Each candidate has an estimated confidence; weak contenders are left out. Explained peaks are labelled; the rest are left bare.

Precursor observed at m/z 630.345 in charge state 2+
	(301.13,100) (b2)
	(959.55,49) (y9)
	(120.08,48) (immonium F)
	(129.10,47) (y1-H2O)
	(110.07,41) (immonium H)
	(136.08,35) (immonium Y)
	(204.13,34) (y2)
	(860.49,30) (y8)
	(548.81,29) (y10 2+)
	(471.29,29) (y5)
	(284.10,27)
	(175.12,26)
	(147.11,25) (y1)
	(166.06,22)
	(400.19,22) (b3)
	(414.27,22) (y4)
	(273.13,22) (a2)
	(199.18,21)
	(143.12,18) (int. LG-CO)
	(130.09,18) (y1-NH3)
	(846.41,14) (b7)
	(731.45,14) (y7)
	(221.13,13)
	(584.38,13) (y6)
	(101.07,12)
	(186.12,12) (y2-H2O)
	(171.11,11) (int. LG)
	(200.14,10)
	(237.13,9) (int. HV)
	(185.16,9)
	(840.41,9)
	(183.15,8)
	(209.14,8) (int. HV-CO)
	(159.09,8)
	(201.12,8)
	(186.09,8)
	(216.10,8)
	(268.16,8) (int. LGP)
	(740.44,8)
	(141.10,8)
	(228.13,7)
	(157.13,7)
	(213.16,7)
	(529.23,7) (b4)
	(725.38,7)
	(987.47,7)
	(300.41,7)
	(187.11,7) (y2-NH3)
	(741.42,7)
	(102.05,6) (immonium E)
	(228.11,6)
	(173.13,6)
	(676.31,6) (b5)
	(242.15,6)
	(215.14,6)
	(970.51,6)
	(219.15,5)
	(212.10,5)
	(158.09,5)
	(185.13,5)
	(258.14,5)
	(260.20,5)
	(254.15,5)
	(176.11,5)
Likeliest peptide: YHVEFLGPLGK
Posterior probability: 0.99
Elemental formula: C61H90N14O15; Calculated mass: 1258.6710 Da; Intensity explained: 68%; Bond coverage: 9 of 10; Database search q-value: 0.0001; Neutral mass: 1258.675 Da

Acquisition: The peptides result from digestion with trypsin. The mass spectrometer was Q Exactive HF.